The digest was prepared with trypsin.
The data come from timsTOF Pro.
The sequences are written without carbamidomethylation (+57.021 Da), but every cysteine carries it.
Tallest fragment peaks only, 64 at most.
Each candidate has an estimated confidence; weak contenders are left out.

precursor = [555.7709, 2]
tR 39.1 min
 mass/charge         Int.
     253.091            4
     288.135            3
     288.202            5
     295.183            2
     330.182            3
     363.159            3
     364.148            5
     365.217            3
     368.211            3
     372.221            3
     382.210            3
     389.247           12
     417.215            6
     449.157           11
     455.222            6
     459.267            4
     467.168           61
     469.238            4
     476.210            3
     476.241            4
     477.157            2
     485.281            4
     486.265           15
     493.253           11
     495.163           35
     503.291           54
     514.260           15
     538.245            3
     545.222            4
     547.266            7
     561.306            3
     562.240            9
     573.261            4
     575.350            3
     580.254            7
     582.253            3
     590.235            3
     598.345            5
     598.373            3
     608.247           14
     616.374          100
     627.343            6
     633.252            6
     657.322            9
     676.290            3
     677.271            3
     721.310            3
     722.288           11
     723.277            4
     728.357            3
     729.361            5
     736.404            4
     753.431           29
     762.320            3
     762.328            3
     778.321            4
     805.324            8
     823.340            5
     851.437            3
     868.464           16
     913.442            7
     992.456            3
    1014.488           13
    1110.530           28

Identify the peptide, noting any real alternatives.
(pyro)-QMDHLNTLR
Conf.: 99%
Also possible: nothing close

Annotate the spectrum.
y2 288.202
y3 389.247
y4 503.291
y5 616.374
y6 753.431
y7 868.464
b4 495.163
b5 608.247
b6 722.288
b7 823.340
y3-NH3 372.221
y4-H2O 485.281
y4-NH3 486.265
y6-NH3 736.404
y6-H2O²⁺ 368.211
y7-NH3 851.437
b4-H2O 477.157
b5-H2O 590.235
b7-H2O 805.324
a4 467.168
a5 580.254
precursor 1110.530
int(DH) 253.091

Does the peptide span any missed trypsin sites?
Zero.